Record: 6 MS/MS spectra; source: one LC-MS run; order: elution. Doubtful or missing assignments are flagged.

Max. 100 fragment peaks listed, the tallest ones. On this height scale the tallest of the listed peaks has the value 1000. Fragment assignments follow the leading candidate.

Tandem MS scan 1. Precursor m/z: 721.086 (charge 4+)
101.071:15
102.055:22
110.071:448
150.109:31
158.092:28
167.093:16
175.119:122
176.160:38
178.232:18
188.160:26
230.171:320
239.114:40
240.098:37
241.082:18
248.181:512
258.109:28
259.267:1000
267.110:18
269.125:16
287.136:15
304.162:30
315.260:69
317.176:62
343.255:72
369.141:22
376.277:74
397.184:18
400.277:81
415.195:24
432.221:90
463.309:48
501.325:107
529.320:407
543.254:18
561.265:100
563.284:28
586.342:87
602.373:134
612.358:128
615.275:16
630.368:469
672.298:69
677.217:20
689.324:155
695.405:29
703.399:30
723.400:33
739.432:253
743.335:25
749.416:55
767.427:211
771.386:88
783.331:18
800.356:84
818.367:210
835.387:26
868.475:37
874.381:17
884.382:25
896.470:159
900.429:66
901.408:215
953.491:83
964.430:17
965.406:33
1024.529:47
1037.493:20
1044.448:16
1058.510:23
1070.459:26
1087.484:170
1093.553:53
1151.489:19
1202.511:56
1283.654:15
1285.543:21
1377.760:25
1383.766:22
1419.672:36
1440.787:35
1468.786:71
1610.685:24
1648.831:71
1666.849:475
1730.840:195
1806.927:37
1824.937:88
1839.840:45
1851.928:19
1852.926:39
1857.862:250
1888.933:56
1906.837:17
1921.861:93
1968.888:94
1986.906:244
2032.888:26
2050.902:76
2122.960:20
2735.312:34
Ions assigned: -
Interpretation: unknown

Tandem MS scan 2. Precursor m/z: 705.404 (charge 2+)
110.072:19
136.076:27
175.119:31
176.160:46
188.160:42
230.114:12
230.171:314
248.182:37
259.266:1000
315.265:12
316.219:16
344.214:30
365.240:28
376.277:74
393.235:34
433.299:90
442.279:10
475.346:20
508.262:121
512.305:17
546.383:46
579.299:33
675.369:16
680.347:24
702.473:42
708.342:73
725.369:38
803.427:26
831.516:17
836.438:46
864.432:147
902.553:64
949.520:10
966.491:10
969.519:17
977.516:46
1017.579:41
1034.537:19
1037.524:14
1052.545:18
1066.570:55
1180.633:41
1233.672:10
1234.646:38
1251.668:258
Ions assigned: 376.277 y1 +K[TMT6plex]; 546.383 y3 +VA; 902.553 y7; 1017.579 y8 +D; 393.235 b1 +[TMT6plex]-Y; 508.262 b2 +D; 864.432 b6; 1034.537 b8 +VA; 365.240 a1; 836.438 a6; 136.076 immonium Y; 230.171 cleaved tag
Interpretation: [TMT6plex]-YDGEGIVAK[TMT6plex]
Estimated probability: 0.55
Other candidates: none of these 0.45

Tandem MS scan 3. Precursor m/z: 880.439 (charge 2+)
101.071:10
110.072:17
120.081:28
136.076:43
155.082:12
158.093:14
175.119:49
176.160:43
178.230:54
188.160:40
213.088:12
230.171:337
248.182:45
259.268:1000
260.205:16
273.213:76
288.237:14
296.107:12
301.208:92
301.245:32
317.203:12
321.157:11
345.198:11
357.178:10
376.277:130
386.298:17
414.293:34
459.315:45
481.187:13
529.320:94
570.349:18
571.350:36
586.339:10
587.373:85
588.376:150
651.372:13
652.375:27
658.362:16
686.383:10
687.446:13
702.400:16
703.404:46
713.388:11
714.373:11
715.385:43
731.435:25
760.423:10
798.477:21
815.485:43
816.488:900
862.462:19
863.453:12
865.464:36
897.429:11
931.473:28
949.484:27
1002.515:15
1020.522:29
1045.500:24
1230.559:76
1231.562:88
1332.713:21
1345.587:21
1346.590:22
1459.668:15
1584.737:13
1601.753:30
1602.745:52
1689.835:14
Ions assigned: -
Interpretation: none found

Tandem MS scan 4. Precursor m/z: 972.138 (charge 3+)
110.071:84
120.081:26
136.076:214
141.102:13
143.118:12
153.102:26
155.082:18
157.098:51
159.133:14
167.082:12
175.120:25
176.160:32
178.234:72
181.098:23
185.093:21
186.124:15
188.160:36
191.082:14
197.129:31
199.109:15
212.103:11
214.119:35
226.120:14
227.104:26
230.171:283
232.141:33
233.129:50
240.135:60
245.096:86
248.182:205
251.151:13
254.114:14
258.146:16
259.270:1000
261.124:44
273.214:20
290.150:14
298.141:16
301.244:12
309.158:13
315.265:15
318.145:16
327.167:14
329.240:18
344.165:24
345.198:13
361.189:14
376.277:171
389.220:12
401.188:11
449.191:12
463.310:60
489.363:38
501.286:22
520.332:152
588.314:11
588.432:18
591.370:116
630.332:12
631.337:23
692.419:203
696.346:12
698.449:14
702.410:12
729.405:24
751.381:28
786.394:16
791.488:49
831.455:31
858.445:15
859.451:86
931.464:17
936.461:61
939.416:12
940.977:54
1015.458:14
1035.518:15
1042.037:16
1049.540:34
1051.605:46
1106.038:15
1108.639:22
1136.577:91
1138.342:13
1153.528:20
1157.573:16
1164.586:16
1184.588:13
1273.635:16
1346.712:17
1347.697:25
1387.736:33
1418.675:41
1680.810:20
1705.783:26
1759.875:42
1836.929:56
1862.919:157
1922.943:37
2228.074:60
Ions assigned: -
Interpretation: no confident match

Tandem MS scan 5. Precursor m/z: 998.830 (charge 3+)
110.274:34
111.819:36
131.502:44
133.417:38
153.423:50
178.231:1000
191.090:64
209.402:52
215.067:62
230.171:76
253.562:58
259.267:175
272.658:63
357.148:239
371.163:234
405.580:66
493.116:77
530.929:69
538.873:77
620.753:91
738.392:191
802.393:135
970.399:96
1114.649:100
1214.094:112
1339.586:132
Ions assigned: -
Interpretation: unassigned

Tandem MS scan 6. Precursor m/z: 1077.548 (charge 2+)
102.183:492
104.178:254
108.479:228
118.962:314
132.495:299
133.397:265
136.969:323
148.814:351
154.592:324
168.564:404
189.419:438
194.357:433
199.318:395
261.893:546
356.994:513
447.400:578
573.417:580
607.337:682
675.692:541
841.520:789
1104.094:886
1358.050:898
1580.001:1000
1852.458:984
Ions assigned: -
Interpretation: no reliable match

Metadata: organism=Bacillus subtilis PY79. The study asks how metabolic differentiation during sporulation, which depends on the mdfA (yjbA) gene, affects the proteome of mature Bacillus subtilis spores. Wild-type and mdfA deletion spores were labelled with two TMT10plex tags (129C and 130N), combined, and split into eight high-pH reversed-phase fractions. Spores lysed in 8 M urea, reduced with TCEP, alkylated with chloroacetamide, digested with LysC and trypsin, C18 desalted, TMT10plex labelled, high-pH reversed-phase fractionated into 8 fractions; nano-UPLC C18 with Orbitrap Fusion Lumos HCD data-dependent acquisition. Recorded for this sample: strain: PY79; material: mature spores; extract: high pH reversed-phase peptide fraction; fraction: 3. The enzyme used for digestion was trypsin.